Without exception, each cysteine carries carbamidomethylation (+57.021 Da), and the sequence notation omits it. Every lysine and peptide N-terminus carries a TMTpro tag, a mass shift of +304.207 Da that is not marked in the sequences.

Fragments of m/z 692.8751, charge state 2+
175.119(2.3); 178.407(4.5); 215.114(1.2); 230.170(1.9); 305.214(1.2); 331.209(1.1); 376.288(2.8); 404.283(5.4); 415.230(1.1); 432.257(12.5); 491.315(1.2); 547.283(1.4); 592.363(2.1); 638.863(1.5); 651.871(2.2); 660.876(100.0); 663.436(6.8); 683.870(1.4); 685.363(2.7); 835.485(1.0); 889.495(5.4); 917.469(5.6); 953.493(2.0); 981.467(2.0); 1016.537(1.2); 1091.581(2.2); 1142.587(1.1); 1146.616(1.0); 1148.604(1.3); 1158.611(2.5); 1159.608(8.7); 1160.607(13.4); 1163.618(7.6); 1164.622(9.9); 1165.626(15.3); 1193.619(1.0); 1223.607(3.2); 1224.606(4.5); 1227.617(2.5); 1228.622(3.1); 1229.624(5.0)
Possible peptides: {"VSTVM[Oxidation]DTVGR": "90%"}
Theoretical neutral mass: 1383.7353 Da
Precursor error: +0.3 ppm
Bond coverage: 7 of 9
Protein: Complex I assembly factor ACAD9, mitochondrial (ACAD9, Q9H845)
Location: 460-469
Taxon: Homo sapiens
Stretches of unproven order: V4-M5, V8-G9
Fragment ions: y1 = 175.119; y2-NH3 = 215.114; tag ion = 305.214; y3 = 331.209; a1 = 376.288; b1 = 404.283; y4-NH3 = 415.230; y4 = 432.257; b2 = 491.315; y5 = 547.283; b3 = 592.363; precursor-CH4SO++ = 660.876; precursor-H2O++ = 683.870; b6-CH4SO = 889.495; y9-CH4SO = 917.469; b6 = 953.493; y9 = 981.467

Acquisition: Sample origin: Homo sapiens. Sample conditions: strain: HCT116; material: cell lysate; extract: soluble fraction after 48-58 °C heat gradient; multiplexed treatments: water control, O-acetyl-ADP-ribose, ADP-ribose, nicotinamide, NAD, AMP (1 mM each). Proteins were proteolysed with trypsin. Measured on Orbitrap Fusion Lumos (HCD).